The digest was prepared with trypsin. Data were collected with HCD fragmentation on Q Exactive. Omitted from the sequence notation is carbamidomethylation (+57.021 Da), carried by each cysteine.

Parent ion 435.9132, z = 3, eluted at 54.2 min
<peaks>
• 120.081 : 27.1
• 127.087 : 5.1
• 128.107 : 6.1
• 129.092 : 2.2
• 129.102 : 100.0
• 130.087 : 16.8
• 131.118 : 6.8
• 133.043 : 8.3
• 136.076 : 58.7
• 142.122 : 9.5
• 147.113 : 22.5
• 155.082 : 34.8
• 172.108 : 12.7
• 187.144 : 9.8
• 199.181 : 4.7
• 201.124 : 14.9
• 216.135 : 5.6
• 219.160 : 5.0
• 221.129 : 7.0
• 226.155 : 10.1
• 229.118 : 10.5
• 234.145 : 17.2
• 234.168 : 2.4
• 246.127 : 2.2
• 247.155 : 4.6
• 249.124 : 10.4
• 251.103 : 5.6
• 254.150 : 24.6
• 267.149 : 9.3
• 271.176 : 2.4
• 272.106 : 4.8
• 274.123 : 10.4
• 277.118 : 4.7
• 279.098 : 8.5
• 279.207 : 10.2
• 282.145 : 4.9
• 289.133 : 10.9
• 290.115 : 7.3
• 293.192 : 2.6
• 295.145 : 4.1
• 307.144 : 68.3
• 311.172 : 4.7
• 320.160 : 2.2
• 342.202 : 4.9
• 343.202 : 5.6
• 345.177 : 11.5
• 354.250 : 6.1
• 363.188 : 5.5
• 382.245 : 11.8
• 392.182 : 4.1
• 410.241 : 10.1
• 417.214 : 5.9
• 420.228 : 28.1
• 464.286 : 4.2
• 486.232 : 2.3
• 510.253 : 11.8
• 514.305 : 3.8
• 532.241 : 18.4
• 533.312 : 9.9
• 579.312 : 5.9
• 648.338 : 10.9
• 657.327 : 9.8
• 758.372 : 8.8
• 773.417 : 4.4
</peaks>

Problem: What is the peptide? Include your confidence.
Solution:
1. IKPGVYDIICK (high)

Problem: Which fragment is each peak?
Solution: y1 147.113; y2 307.144; y3 420.228; y4 533.312; y5 648.338; b7 773.417; y1-H2O 129.102; y1-NH3 130.087; y2-H2O 289.133; y2-NH3 290.115; int. PGV 254.150; int. GVY 320.160; int. DII 342.202; int. KPGV 382.245; int. YDI 392.182; int. PGVY 417.214; int. PGVYD 532.241; C(cam) immonium 133.043; Y immonium 136.076